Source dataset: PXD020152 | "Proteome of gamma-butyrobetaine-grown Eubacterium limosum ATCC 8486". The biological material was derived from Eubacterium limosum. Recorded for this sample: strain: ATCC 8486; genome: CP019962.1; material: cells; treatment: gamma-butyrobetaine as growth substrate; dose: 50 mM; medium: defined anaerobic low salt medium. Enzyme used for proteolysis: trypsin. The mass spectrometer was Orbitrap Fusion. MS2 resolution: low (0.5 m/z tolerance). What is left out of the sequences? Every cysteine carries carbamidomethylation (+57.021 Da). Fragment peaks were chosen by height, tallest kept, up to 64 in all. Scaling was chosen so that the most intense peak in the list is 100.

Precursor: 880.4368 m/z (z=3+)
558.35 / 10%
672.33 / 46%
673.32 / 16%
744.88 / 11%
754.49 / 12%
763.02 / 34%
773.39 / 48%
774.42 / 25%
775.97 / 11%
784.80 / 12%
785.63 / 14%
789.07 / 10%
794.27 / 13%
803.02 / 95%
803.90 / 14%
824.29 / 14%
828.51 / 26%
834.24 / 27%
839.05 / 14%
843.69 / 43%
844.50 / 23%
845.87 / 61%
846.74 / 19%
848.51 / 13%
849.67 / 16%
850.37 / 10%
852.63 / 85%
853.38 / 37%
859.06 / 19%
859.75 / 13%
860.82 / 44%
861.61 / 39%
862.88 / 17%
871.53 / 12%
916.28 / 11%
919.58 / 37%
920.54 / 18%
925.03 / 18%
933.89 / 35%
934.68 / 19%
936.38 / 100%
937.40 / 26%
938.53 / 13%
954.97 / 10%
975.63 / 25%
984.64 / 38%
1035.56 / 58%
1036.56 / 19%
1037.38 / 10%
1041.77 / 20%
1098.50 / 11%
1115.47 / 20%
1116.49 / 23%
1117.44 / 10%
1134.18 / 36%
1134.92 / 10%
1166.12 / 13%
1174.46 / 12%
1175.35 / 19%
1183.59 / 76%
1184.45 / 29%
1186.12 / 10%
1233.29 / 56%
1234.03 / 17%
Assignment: RLETACSTPVGEGM(+15.99)VVYTNNAVVR
Confidence: near certain
Runners-up: none
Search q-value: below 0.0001 | Order not shown by the fragments: R1-C6, S7-T8, P9-V10, G11-V15, N20-A21
Peak annotations:
558.35 y5
672.33 y6
673.32 y6 M+1
763.02 y14++
773.39 y7
774.42 y7 M+1
803.02 b15++
852.63 b16++
860.82 y16++
919.58 b8
920.54 b8 M+1
933.89 b17++
936.38 y8
937.40 y8 M+1
954.97 y18++
984.64 b18++
1035.56 y9
1036.56 y9 M+1
1041.77 b19++
1098.50 b20++ or b10-NH3
1115.47 b10
1134.18 b21++
1183.59 b22++
1233.29 b23++